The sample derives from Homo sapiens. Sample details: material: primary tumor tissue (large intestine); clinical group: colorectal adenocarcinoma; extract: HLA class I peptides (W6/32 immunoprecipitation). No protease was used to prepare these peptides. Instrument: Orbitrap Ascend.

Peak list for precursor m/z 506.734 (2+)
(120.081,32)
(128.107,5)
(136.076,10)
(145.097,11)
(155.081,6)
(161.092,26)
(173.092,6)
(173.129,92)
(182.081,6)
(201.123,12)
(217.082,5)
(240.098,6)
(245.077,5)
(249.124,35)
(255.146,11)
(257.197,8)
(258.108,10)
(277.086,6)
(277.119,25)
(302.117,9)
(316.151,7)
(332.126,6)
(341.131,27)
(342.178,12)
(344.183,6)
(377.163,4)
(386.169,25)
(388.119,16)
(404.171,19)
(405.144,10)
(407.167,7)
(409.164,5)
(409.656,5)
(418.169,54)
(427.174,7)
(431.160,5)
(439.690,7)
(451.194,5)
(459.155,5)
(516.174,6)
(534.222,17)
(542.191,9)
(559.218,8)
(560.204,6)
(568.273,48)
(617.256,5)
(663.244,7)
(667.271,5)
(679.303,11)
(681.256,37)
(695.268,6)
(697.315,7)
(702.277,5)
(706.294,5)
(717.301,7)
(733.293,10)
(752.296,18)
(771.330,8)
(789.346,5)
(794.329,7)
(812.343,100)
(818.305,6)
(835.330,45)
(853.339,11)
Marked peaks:
| m/z | ion |
|---|---|
| 255.146 | y2+ |
| 342.178 | y3+ |
| 568.273 | y5+ |
| 697.315 | y6+ |
| 812.343 | y7+ |
| 201.123 | b2+ |
| 316.151 | b3+ |
| 679.303 | y6-H2O+ |
| 794.329 | y7-H2O+ |
| 173.129 | a2+ |
| 451.194 | PESH internal |
Proposed sequence: TVDEPESHV
Confidence: 98%
Monoisotopic mass: 1011.4509 Da
Matched intensity: 33%
Cleavages seen: 5 of 8
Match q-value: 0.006
Protein match: Sorting nexin-7 (SNX7, Q9UNH6)
Likely also present: FEQEM(ox)ATAA [z=2] - y2+ 161.092, b2+ 277.119, b4+ 534.222, b5+ 681.256, b6+ 752.296, b7+ 853.339